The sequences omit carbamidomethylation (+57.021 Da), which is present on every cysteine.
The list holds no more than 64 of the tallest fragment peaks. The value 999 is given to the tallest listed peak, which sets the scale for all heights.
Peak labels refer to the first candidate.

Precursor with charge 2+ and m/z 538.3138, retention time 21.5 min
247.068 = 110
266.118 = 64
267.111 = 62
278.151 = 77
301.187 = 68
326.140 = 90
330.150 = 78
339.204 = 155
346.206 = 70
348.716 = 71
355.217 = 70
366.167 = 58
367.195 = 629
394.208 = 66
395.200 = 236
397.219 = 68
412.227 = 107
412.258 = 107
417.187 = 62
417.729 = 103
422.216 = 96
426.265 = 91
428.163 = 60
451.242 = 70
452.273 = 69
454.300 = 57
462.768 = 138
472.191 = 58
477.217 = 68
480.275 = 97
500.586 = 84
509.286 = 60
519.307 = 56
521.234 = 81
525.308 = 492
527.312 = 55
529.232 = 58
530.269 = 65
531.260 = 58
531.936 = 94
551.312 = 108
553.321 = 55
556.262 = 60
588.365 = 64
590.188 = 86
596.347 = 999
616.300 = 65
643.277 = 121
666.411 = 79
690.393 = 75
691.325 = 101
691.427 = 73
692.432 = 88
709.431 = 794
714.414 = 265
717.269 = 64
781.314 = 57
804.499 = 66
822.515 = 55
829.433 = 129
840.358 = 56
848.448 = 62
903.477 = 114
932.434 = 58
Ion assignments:
- y3+, 412.227
- y4+, 525.308
- y5+, 596.347
- y6+, 709.431
- y6++, 355.217
- y7+, 822.515
- b4+, 367.195
- b5+, 480.275
- b6+, 551.312
- y3-NH3+, 395.200
- internal LALQ, 426.265
Proposed peptide: (-17.03)-QAALLALQHK
Reliability: 0.99
Could also be: none
Molecular formula: C49H82N14O13 | Calculated mass: 1074.6186 Da | Bond coverage: 5 of 9 | Protein: Pericentriolar material 1 protein (PCM1, Q15154) | Position in protein: 300-309 | Observed mass: 1074.613 Da | Order taken from the database: Q1-A3, Q8-K10

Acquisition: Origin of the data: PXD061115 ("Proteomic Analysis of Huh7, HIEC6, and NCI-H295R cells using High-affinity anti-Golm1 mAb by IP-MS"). The material is from Homo sapiens. Conditions of this sample: strain: HIEC-6; treatment: anti-Golm1 (GP73) antibody pull-down; extract: immunoprecipitation. Protease: trypsin. For these measurements the instrument was Bruker Daltonics timsTOF series.